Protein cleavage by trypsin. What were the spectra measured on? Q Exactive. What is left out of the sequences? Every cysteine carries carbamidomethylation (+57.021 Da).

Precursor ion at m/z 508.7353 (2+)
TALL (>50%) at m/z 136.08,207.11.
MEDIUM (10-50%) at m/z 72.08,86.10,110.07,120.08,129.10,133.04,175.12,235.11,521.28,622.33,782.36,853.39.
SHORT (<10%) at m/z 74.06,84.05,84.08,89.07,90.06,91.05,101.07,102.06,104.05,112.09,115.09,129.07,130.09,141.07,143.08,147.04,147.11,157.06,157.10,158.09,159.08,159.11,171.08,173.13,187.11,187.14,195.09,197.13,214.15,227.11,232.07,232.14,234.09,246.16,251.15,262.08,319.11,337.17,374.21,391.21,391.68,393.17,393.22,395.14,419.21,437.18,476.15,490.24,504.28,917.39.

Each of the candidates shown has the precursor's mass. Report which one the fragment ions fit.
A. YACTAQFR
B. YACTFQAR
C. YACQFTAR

Answer: B
Matched b and y ions per candidate: 8 for A, 10 for B and 8 for C.

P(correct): 99%
Ions assigned: 74.06 (immonium T), 84.05 (immonium Q-NH3), 101.07 (immonium Q), 112.09 (immonium R-NH3), 120.08 (immonium F), 133.04 (immonium C(cam)), 136.08 (immonium Y), 158.09 (y(1)-NH3), 175.12 (y(1)), 207.11 (a(2)), 232.07 (internal AC), 234.09 (internal CT-CO), 235.11 (b(2)), 246.16 (y(2)), 262.08 (internal CT), 374.21 (y(3)), 391.68 (y(6) 2+), 395.14 (b(3)), 521.28 (y(4)), 622.33 (y(5)), 782.36 (y(6)), 853.39 (y(7))